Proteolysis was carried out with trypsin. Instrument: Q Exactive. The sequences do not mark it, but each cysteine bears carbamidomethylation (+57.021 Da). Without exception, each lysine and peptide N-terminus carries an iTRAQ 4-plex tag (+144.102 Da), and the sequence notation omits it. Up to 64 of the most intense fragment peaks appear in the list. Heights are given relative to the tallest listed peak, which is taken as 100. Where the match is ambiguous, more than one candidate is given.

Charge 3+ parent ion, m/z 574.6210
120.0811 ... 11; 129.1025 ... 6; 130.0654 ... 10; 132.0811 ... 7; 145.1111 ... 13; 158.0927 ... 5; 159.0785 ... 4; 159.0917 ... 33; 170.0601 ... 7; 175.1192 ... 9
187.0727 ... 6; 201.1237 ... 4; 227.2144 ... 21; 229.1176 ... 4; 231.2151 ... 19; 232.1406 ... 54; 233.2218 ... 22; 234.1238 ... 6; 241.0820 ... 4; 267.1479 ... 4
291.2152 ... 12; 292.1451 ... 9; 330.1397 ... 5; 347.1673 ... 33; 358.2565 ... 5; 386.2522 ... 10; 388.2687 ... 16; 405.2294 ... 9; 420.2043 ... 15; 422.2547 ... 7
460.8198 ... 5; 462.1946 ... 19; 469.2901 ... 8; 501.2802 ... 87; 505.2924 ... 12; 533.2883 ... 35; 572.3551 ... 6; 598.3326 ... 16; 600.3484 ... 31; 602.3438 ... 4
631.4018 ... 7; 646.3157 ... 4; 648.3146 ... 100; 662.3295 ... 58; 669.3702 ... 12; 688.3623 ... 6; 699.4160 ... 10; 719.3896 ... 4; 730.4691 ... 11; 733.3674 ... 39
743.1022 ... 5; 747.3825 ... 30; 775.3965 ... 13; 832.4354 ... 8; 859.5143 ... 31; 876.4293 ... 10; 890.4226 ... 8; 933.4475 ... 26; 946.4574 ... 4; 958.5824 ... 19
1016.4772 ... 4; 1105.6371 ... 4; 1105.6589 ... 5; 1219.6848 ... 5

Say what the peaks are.
175.1192 y1; 232.1406 y2; 347.1673 y3; 462.1946 y4; 688.3623 y6; 775.3965 y7; 890.4226 y8; 292.1451 b1; 405.2294 b2; 533.2883 b3; 662.3295 b4; 733.3674 b5; 832.4354 b6; 158.0927 y1-17; 330.1397 y3-17; 469.2901 b3-64; 598.3326 b4-64; 669.3702 b5-64; 1016.4772 b8-18; 505.2924 a3; 145.1111 tag ion

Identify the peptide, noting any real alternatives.
M[Oxidation]LQEAVDSLLDN[Deamidated]GR, probability 99%

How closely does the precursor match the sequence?
That is an error of -0.7 ppm, since the calculated m/z is 574.6214.

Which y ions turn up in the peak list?
y1, y2, y3, y4, y6, y7 and y8.